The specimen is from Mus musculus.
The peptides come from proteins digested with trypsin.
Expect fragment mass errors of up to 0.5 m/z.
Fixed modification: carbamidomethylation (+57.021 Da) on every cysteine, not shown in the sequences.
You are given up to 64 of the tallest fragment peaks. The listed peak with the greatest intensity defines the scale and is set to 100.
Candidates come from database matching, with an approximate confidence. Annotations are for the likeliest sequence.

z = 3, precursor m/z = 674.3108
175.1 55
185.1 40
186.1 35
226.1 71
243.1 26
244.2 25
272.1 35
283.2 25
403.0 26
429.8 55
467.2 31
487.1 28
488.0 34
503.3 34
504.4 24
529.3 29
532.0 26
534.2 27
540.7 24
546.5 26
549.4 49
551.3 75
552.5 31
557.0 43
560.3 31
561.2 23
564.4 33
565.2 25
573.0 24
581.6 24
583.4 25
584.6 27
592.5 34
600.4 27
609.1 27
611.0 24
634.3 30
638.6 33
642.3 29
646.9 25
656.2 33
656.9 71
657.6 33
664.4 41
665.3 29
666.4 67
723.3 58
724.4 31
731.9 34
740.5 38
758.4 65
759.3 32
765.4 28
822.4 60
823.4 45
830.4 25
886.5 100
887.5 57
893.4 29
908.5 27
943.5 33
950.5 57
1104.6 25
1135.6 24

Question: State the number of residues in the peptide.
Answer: It contains 19 residues.

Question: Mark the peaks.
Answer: y1 (175.1), y4 (551.3), y5 (664.4), y6 (765.4), y7 (822.4), y8 (893.4), y9 (950.5), y11 (1135.6), b5 (503.3), b6 (666.4), b7 (723.3), b8 (886.5), b9 (943.5), b12^2 (600.4), y4-NH3 (534.2), y4 isotope (552.5), b7 isotope (724.4), b8 isotope (887.5)

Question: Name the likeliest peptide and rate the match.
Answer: YGPKGYGYGQGAGTLNM(+15.99)DR
Match probability: 99%